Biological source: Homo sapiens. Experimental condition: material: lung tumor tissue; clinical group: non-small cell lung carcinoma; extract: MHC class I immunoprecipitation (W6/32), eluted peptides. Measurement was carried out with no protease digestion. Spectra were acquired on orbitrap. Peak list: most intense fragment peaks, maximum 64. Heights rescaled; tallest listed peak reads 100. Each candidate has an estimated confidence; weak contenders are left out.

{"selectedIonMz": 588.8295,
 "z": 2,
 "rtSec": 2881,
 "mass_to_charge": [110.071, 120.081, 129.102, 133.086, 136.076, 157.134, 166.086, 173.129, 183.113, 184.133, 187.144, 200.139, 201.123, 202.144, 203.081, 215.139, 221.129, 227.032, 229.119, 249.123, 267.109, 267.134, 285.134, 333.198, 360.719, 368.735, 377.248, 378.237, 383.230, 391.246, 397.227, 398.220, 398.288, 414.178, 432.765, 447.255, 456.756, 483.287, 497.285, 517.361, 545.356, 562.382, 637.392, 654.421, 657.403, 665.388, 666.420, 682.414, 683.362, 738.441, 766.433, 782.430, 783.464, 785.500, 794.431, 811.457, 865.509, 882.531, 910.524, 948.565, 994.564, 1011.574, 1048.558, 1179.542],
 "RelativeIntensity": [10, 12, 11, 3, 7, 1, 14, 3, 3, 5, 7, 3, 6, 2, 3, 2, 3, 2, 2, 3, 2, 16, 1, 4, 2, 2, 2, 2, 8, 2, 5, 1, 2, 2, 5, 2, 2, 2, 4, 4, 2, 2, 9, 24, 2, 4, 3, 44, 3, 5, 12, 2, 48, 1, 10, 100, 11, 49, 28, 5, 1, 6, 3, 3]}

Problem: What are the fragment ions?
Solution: 166.09 y1 | 267.13 y2 | 1048.56 y8 | 398.29 b3 | 545.36 b4 | 682.41 b5 | 811.46 b6 | 910.52 b7 | 1011.57 b8 | 249.12 y2-H2O | 665.39 b5-NH3 | 333.20 b5-NH3++ | 794.43 b6-NH3 | 397.23 b6-H2O++ | 447.26 b7-NH3++ | 497.29 b8-H2O++ | 517.36 a4 | 654.42 a5 | 783.46 a6 | 882.53 a7 | 173.13 internal VT-CO | 183.11 internal VT-H2O | 201.12 internal VT | 229.12 internal EV | 267.11 internal HE | 285.13 internal FH | 414.18 internal FHE | 110.07 imm(H) | 120.08 imm(F)

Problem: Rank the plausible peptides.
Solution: KLRFHEVTF
P(correct): 99%

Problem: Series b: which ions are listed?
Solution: b3, b4, b5, b6, b7 and b8.

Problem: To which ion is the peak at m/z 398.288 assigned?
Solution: m/z 398.288 is labelled b3, which refers to the first 3 residues (KLR), charge 1+.

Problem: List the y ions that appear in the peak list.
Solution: y1, y2 and y8.